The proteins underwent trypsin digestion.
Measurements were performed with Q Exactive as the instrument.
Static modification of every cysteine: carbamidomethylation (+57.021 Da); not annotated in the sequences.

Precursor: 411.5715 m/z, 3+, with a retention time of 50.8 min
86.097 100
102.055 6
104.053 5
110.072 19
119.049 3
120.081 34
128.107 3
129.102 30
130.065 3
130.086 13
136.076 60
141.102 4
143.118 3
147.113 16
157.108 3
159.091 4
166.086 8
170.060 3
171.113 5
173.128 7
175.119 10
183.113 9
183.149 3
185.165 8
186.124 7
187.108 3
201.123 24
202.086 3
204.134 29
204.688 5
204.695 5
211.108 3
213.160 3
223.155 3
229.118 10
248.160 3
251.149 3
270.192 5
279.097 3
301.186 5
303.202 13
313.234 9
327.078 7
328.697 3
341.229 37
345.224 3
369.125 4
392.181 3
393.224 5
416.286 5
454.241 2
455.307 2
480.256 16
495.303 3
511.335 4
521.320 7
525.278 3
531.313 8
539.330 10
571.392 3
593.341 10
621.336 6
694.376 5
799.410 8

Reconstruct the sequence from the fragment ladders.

The 3+ precursor ion, m/z 411.5715, has neutral mass 1231.693 Da.

Starting from water plus a proton (19.018), the y series reads from the C-terminus:
y1 147.113: +128.095 = K
y2 204.134: +57.021 = G
y3 303.202: +99.068 = V
y4 416.286: +113.084 = L/I
y5 531.313: +115.027 = D
y6 694.376: +163.063 = Y
From the last y ion to the intact peptide (MH+): 538.32 = an unread stretch

b-ion ladder, read starting at the N-terminus, from a single proton (1.007):
b2 270.192: +269.185 = possibly L/I + R (order not shown)
b3 341.229: +71.037 = A
b5 539.330: +198.101 = possibly P + T (order not shown)

Combined: [gap 269.185]A[gap 198.101]YDLVGK. These steps give only the mass of each gap. Mass does not tell L from I, so L stands for either.

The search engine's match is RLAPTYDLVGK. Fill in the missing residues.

RL accounts for the 269.185 gap (calc. 269.185).
PT accounts for the 198.101 gap (calc. 198.100).
Calculated mass 1231.692 Da; observed 1231.693 Da.

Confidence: confident
Peak annotations:
147.113,y1
204.134,y2
303.202,y3
416.286,y4
531.313,y5
694.376,y6
270.192,b2
341.229,b3
539.330,b5
129.102,y1-H2O
130.086,y1-NH3
186.124,y2-H2O
187.108,y2-NH3
521.320,b5-H2O
799.410,b7-H2O
313.234,a3
511.335,a5
185.165,internal LV-CO
201.123,internal DL-CO
213.160,internal LV
229.118,internal DL
279.097,internal YD
392.181,internal YDL
86.097,Imm-L/I
136.076,Imm-Y